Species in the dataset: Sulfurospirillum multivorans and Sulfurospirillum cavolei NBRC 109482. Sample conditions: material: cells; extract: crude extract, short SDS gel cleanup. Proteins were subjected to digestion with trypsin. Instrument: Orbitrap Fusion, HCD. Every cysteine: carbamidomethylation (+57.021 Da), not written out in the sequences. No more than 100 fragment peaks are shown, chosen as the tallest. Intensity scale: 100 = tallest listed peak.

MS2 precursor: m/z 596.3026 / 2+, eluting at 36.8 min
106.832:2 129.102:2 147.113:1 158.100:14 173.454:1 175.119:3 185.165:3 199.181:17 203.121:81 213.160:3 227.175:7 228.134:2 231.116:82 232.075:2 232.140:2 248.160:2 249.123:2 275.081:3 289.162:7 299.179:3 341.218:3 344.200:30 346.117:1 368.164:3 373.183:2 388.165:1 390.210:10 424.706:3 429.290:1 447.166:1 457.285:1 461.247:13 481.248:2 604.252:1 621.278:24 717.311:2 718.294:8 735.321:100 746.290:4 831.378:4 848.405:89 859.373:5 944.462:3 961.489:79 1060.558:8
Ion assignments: 175.119 y(1) | 232.140 y(2) | 289.162 y(3) | 390.210 y(4) | 461.247 y(5) | 621.278 y(6) | 735.321 y(7) | 368.164 y(7)^2+ | 848.405 y(8) | 424.706 y(8)^2+ | 961.489 y(9) | 481.248 y(9)^2+ | 1060.558 y(10) | 231.116 b(2) | 344.200 b(3) | 457.285 b(4) | 373.183 y(4)-NH3 | 604.252 y(6)-NH3 | 717.311 y(7)-H2O | 718.294 y(7)-NH3 | 831.378 y(8)-NH3 | 944.462 y(9)-NH3 | 203.121 a(2) | 429.290 a(4) | 185.165 int VI-CO | 199.181 int II-CO | 213.160 int VI | 227.175 int II | 228.134 int IN | 232.075 int CA | 275.081 int NC | 341.218 int IIN | 346.117 int NCA | 388.165 int INC | 447.166 int NCAT
Leading candidate: MVIINCATGGR (99%)
Mods: only the fixed ones | Chemical formula: C48H86N16O15S2 | Monoisotopic mass: 1190.5900 Da | Mass error: +0.5 ppm | Matched intensity: 94% | Backbone bonds with an ion: 10 of 10 | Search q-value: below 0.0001 | Measured neutral mass: 1190.591 Da | Order not shown by the fragments: none